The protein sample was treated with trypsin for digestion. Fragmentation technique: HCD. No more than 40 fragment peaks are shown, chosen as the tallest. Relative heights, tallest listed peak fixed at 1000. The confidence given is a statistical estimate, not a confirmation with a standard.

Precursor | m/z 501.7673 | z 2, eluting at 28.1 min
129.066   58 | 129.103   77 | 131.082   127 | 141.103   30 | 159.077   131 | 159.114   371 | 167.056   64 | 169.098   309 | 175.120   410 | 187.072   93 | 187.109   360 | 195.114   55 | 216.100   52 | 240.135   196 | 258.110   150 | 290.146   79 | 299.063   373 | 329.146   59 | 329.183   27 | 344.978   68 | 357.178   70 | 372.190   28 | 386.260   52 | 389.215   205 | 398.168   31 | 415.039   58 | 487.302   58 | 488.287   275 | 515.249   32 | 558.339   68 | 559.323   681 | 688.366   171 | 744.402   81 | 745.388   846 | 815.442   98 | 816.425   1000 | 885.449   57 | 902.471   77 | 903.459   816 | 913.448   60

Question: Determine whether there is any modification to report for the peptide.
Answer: Yes. To be listed: deamidation on N9.

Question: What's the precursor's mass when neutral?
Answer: 1001.520 Da. Working: subtract the proton mass 1.00728 from the m/z, then multiply by 2.

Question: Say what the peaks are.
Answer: 129.07 is internal-AG; 131.08 is internal-SA-28; 159.08 is internal-SA; 159.11 is a(2); 169.10 is b(2)-18; 175.12 is y(1); 187.07 is internal-GE; 187.11 is b(2); 216.10 is internal-SAG; 240.14 is b(3)-18; 258.11 is internal-AGE; 290.15 is y(2); 329.15 is internal-AGEA; 357.18 is internal-GEAV; 372.19 is y(3)-17; 389.22 is y(3); 488.29 is y(4); 515.25 is b(6); 559.32 is y(5); 688.37 is y(6); 745.39 is y(7); 816.43 is y(8); 885.45 is y(9)-18; 903.46 is y(9)

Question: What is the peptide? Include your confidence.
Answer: VSAGEAVVN(+0.98)R [firm]

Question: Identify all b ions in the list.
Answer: b2 and b6.

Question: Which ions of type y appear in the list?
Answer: y1, y2, y3, y4, y5, y6, y7, y8 and y9.

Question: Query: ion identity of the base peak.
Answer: Peak m/z 816.425 -> y(8): the last 8 residues (AGEAVVNR), charge 1+.

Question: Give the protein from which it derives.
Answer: Proteasome subunit beta type-9 (PSMB9, P28065), residues 40 to 49.